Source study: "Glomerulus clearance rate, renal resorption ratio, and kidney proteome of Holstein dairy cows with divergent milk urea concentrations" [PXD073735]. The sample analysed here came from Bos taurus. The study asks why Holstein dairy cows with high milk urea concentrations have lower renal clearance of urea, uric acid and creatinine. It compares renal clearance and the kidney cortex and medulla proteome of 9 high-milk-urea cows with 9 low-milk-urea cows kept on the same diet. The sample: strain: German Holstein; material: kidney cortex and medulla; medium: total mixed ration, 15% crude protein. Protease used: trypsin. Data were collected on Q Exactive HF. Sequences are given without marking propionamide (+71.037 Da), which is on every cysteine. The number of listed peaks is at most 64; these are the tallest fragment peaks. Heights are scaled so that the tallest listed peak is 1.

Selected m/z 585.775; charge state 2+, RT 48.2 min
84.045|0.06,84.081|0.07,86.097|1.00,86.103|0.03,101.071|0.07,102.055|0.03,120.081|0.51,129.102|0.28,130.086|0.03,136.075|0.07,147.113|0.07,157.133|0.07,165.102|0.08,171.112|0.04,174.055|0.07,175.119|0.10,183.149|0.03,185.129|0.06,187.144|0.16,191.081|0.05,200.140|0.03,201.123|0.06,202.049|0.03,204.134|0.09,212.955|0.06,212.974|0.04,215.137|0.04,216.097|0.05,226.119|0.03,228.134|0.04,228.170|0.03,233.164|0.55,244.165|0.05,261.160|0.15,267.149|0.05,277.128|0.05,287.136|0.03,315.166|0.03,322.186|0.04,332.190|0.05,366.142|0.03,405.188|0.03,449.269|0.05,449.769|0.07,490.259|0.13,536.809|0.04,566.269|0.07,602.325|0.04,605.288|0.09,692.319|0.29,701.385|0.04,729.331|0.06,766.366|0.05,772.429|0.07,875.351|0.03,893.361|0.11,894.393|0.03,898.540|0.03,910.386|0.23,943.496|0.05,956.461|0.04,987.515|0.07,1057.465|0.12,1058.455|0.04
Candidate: IFW[Dioxidation]SDGTQGK 90%
Modified residues: dioxidation on W3
Chemical formula: C52H75N13O18
Calculated monoisotopic mass: 1169.5353 Da
Intensity explained: 66%
Bonds covered: 8 of 9
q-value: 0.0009
Protein: Low-density lipoprotein receptor-related protein 2 (LRP2, F1N6H1)
Observed mass: 1169.535 Da
Order not fixed by the main ion series: G6-T7
Labelled peaks: 147.113 y1 +K, 204.134 y2 +G, 332.190 y3 +Q, 490.259 y5 +GT, 605.288 y6 +D, 692.319 y7 +S, 910.386 y8 +W[Dioxidation], 1057.465 y9 +F, 261.160 b2 +IF, 566.269 b4 +W[Dioxidation]S, 129.102 y1-H2O, 130.086 y1-NH3, 315.166 y3-NH3, 893.361 y8-NH3, 233.164 a2, 287.136 int GTQ, 366.142 int FW[Dioxidation], 84.045 imm Q-NH3, 84.081 imm K-NH3, 86.097 imm L/I, 101.071 imm Q, 120.081 imm F